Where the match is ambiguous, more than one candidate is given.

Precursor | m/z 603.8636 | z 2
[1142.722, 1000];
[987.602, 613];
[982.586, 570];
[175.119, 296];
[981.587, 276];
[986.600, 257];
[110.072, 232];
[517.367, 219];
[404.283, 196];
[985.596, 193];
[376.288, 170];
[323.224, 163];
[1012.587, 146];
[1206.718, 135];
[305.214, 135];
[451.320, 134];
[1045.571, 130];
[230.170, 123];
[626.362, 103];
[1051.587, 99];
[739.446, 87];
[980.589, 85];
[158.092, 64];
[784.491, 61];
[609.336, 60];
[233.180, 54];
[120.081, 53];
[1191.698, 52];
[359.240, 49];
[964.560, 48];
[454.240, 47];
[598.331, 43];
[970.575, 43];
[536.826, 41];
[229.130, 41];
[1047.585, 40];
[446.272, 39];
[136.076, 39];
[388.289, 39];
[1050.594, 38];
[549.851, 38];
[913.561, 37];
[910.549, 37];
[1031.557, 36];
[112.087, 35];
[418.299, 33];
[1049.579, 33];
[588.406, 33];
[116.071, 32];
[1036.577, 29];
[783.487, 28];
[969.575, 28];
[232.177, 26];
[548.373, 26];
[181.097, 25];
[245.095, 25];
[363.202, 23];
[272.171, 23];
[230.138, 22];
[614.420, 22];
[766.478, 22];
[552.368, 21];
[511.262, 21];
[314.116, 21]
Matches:
#1 [TMTpro]-VLPM[Oxidation]SIAR, 50%
#2 [TMTpro]-VIPM[Oxidation]SLAR, 50%
Mass alone cannot separate the I and L versions.
Marked peaks (best match):
mz,ion
112.087,imm R-NH3
158.092,y1-NH3
175.119,y1
229.130,y2-NH3
305.214,tag ion
359.240,y3
376.288,a1
404.283,b1
446.272,y4
517.367,b2
614.420,b3
626.362,y6-CH4SO
739.446,y7-CH4SO
784.491,b5-CH4SO
1206.718,parent

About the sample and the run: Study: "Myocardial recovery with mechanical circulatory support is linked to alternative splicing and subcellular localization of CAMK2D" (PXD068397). The analysed material came from Homo sapiens. Protein cleavage by trypsin. Instrument of acquisition: Q Exactive HF-X. These are deconvoluted peaks, so an ion of higher charge, the precursor included, can appear at its 1+ m/z.